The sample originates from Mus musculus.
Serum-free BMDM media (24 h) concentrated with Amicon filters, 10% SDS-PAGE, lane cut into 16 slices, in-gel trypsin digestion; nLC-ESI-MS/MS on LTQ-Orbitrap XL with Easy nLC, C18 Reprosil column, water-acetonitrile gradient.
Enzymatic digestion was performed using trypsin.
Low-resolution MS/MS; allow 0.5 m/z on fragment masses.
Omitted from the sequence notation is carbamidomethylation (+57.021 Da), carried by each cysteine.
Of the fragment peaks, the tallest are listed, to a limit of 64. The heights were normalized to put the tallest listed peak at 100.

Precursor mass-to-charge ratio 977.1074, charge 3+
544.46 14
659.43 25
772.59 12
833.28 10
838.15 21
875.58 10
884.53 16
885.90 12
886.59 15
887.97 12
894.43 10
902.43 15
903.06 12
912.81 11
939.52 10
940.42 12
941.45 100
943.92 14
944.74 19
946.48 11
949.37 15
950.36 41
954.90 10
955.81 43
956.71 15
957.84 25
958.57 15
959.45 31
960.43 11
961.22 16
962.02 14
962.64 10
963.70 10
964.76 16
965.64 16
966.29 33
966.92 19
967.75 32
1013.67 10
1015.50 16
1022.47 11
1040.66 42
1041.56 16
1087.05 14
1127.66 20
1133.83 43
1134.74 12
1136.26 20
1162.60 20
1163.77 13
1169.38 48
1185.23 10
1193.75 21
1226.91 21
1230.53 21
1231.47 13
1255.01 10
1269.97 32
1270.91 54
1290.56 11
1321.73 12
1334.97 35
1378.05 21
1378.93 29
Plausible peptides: {"M(ox)NESDAWFEEKQQQFENLDQQLR": "confident"}
Elemental formula: C125H185N35O45S; Share of listed intensity explained: 39%; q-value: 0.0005; Species: Mus musculus; Order taken from the database: M1-N2, K11-Q13
Explained peaks:
544.46 14 y4
659.43 25 y5
772.59 12 y6
833.28 10 b7-NH3
838.15 21 y13(2+)
875.58 10 ?
884.53 16 b14(2+)
885.90 12 ?
886.59 15 y7
887.97 12 ?
894.43 10 ?
902.43 15 y14(2+)
903.06 12 ?
912.81 11 ?
939.52 10 ?
940.42 12 ?
941.45 100 ?
943.92 14 ?
944.74 19 ?
946.48 11 ?
949.37 15 ?
950.36 41 ?
954.90 10 ?
955.81 43 ?
956.71 15 ?
957.84 25 ?
958.57 15 ?
959.45 31 ?
960.43 11 ?
961.22 16 ?
962.02 14 ?
962.64 10 ?
963.70 10 ?
964.76 16 ?
965.64 16 ?
966.29 33 ?
966.92 19 y15(2+)
967.75 32 ?
1013.67 10 ?
1015.50 16 y8
1022.47 11 b16(2+)
1040.66 42 y16(2+)
1041.56 16 ?
1087.05 14 ?
1127.66 20 ?
1133.83 43 y17(2+)
1134.74 12 ?
1136.26 20 b18(2+)
1162.60 20 y9
1163.77 13 y9 isotope
1169.38 48 y18(2+)
1185.23 10 ?
1193.75 21 b19(2+)
1226.91 21 y19(2+)
1230.53 21 ?
1231.47 13 ?
1255.01 10 ?
1269.97 32 y20(2+)
1270.91 54 ?
1290.56 11 y10
1321.73 12 b21(2+)
1334.97 35 y21(2+)
1378.05 21 b22(2+)
1378.93 29 ?